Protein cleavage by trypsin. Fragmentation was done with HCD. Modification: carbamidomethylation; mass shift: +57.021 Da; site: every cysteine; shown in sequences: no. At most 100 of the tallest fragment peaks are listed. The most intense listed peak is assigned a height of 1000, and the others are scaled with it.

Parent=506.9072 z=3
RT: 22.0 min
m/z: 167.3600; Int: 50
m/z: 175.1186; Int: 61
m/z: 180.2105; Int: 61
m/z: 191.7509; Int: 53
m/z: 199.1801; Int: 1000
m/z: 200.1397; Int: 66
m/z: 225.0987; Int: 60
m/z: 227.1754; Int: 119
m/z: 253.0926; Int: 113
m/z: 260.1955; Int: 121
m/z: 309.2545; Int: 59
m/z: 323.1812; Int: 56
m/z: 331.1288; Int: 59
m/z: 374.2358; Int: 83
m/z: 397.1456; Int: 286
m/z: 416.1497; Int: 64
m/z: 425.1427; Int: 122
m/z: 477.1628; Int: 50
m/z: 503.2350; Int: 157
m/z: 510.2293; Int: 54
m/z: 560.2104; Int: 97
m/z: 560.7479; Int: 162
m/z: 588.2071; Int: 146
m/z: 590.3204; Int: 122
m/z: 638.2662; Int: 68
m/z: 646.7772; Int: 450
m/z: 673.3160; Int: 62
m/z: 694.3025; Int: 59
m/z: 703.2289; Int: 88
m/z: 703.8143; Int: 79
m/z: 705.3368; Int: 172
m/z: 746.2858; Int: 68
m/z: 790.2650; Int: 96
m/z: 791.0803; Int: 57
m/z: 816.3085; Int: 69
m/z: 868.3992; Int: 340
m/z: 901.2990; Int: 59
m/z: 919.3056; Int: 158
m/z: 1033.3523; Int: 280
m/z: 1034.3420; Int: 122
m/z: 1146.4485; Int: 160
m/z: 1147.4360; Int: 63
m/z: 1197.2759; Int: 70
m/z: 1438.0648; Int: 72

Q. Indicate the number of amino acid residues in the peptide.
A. 13 residues long.

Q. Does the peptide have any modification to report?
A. Modifications to report: none.

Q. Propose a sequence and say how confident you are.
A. LIGDDHYDSENIK, 99%

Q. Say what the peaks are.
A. 260.1955 is y2, 374.2358 is y3, 590.3204 is y5, 705.3368 is y6, 868.3992 is y7, 503.2350 is y8++, 560.7479 is y9++, 646.7772 is y11++, 227.1754 is b2, 638.2662 is y11-NH3++, 694.3025 is y12-H2O++, 199.1801 is a2, 225.0987 is internal-DH-CO, 253.0926 is internal-DH, 425.1427 is internal-GDDH

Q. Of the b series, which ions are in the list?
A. b2.

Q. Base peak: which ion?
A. What appears at m/z 199.1801 is a2, namely the first 2 residues (LI), charge 1+, minus CO.